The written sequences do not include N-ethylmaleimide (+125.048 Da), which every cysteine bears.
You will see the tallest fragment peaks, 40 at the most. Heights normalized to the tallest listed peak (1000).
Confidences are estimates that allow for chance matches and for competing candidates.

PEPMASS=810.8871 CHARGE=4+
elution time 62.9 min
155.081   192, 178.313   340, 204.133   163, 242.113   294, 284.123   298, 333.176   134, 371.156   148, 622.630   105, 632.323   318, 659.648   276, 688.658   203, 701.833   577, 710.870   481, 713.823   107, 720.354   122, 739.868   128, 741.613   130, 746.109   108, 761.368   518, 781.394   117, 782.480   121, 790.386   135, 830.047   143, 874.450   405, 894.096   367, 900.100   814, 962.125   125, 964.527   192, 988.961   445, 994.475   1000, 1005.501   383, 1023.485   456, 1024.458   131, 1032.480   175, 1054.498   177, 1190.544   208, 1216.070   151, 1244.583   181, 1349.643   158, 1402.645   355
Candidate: ATSPGEPLGPSMHPGAHLTPDGQMIEAEVEGK 0.90
Elemental formula: C138H218N38O48S2
Error: -1.1 ppm
Cleavages seen: 16 of 31
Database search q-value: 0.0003
Measured neutral mass: 3239.519 Da
Marked peaks: b11 = 994.475; y26+++ = 900.100; y13++ = 701.833; y7 = 761.368; y30+++ = 1023.485; y8 = 874.450; y9 = 1005.501; b27+++ = 894.096; y13 = 1402.645; y6 = 632.323; int. PGE = 284.123; b3-H2O = 242.113; b2-H2O = 155.081; y24++ = 1244.583; b22++ = 1054.498; y2 = 204.133; y26++ = 1349.643; y23++ = 1216.070; int. SPGE = 371.156; y24+++ = 830.047; y3 = 333.176; y28+++ = 962.125; y29++++ = 746.109

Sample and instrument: The study covers Yarrowia lipolytica and Rhodotorula toruloides. The peptides come from proteins digested with trypsin. Spectra were acquired by HCD fragmentation.